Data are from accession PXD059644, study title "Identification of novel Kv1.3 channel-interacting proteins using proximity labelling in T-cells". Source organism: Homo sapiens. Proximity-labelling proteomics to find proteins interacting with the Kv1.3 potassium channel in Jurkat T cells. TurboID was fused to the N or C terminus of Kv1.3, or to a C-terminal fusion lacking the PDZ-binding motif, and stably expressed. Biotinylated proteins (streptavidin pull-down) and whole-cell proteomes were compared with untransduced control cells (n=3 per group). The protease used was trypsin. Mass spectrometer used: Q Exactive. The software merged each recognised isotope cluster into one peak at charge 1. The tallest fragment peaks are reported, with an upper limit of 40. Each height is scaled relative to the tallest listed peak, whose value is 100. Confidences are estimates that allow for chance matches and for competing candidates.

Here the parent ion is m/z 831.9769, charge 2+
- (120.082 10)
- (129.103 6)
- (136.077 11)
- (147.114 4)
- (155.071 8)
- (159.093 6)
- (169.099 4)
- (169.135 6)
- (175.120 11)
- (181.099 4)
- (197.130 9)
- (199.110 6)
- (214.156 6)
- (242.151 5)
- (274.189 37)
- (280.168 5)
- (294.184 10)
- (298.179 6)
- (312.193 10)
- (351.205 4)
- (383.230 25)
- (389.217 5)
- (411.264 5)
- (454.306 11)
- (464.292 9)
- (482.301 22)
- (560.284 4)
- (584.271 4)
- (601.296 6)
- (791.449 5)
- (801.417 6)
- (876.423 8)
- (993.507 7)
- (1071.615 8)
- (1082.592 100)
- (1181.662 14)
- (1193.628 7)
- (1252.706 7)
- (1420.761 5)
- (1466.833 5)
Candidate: VPTLAVPAISLPDDVR
Estimated probability: 99%
Modified residues: none
Chemical formula: C75H127N19O23
Theoretical neutral mass: 1661.9352 Da
Precursor mass error: +2.4 ppm
Share of listed intensity explained: 76%
Protein's organism: Homo sapiens
Neutral mass: 1661.939 Da
Order not shown by the fragments: V1-P2, P7-I9, S10-L11, P12-D13
Fragment ions:
- (120.082 10) [none]
- (129.103 6) [none]
- (136.077 11) [none]
- (147.114 4) [none]
- (155.071 8) [none]
- (159.093 6) [none]
- (169.099 4) [int PA]
- (169.135 6) [a2]
- (175.120 11) [y1]
- (181.099 4) [int PT-H2O]
- (197.130 9) [b2]
- (199.110 6) [int PT]
- (214.156 6) [none]
- (242.151 5) [none]
- (274.189 37) [y2]
- (280.168 5) [b3-H2O]
- (294.184 10) [int PTL-H2O]
- (298.179 6) [b3]
- (312.193 10) [int PTL]
- (351.205 4) [none]
- (383.230 25) [int PTLA]
- (389.217 5) [y3]
- (411.264 5) [b4]
- (454.306 11) [a5]
- (464.292 9) [b5-H2O]
- (482.301 22) [b5]
- (560.284 4) [none]
- (584.271 4) [y5-NH3]
- (601.296 6) [y5]
- (791.449 5) [none]
- (801.417 6) [y7]
- (876.423 8) [none]
- (993.507 7) [none]
- (1071.615 8) [none]
- (1082.592 100) [y10]
- (1181.662 14) [y11]
- (1193.628 7) [none]
- (1252.706 7) [y12]
- (1420.761 5) [none]
- (1466.833 5) [y14]